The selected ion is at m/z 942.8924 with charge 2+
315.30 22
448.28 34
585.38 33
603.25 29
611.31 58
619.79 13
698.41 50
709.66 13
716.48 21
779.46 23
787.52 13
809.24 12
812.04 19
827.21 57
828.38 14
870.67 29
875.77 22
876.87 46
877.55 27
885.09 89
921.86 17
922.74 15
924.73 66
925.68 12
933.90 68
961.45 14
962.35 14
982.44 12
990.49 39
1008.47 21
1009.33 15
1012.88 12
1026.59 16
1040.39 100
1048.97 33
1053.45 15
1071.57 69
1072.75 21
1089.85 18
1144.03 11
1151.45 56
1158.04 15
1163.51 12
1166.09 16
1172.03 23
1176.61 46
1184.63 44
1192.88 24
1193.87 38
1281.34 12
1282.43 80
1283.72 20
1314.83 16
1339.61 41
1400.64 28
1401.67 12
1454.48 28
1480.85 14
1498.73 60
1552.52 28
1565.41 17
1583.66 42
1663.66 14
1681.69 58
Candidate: LTGDSELEYS[+79.9663]VYDEGK (99%)
Molecular formula: C78H118N17O35P
Calculated monoisotopic mass: 1883.7714 Da
Precursor mass error: -0.6 ppm
Bond coverage: 9 of 15
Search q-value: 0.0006
Observed mass: 1883.770 Da
Stretches of unproven order: L1-D4, S5-E6, S10-V11, G15-K16
Fragment annotation:
448.28 → y4
585.38 → y9++
603.25 → b6
611.31 → y5
698.41 → b7-H2O
716.48 → b7
779.46 → y7-H3PO4
877.55 → y15-H2O++ or y7
933.90 → precursor-H2O++
990.49 → b9-H2O
1008.47 → b9
1009.33 → b9 M+1
1040.39 → y8
1071.57 → y9-H3PO4
1072.75 → y9-H3PO4 M+1
1176.61 → b11-H3PO4
1184.63 → y10-H3PO4
1282.43 → y10
1339.61 → b12-H3PO4
1400.64 → y12-H3PO4
1401.67 → y12-H3PO4 M+1
1498.73 → y12
1552.52 → b13
1583.66 → b14-H3PO4
1663.66 → b14-H2O
1681.69 → b14

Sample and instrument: Conditions of this sample: organism: Chlamydomonas reinhardtii; material: cells; genotype: wild type; medium: photoautotrophic, nitrogen-deficient, air with 5% CO2. Peptides were produced with trypsin as the protease. Measurements were performed with LTQ Orbitrap as the instrument. Fragments were measured at unit resolution, so match them within 0.5 m/z.